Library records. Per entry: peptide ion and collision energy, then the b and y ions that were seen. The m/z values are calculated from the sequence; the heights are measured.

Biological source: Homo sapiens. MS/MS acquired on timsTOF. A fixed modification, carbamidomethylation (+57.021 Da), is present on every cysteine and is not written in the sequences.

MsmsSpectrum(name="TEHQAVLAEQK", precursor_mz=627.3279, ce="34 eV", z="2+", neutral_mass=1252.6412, ms2={
    368.1565: (999, "b3"),
    475.2511: (626, "y4"),
    567.2521: (827, "b5"),
    666.3206: (575, "b6"),
    779.4046: (706, "b7"),
    886.4993: (202, "y8"),
    979.4843: (101, "b9")
})

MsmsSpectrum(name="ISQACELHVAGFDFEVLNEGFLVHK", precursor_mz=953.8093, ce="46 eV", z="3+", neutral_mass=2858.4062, ms2={
    329.1819: (447, "b3"),
    383.2401: (683, "y3"),
    496.3242: (467, "y4"),
    555.2740: (611, "b10 2+"),
    578.3297: (953, "y10 2+"),
    583.7848: (999, "b11 2+"),
    642.8510: (697, "y11 2+"),
    643.3926: (197, "y5"),
    700.4141: (493, "y6"),
    714.8325: (683, "b13 2+"),
    788.3666: (769, "b14 2+"),
    829.4567: (467, "y7"),
    847.4329: (309, "y14 2+"),
    852.8879: (565, "b15 2+"),
    902.4222: (473, "b16 2+"),
    939.4353: (368, "b8"),
    943.4996: (500, "y8"),
    1038.5037: (210, "b9"),
    1056.5836: (276, "y9"),
    1109.5408: (59, "b10"),
    1155.6521: (217, "y10"),
    1266.1230: (776, "y22 2+"),
    1284.6947: (348, "y11")
})

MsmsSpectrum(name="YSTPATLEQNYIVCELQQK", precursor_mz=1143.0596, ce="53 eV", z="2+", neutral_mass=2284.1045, ms2={
    275.1714: (702, "y2"),
    403.2299: (506, "y3"),
    516.3140: (520, "y4"),
    520.2402: (999, "b5"),
    621.2878: (493, "b6"),
    645.3566: (607, "y5"),
    805.3873: (331, "y6"),
    904.4557: (175, "y7"),
    991.4731: (61, "b9"),
    1017.5397: (108, "y8")
})

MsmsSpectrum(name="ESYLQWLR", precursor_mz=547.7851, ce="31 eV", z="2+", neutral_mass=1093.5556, ms2={
    217.0819: (527, "b2"),
    288.2030: (487, "y2"),
    380.1452: (316, "b3"),
    474.2823: (477, "y3"),
    602.3409: (748, "y4"),
    715.4250: (999, "y5"),
    878.4883: (226, "y6"),
    965.5203: (306, "y7")
})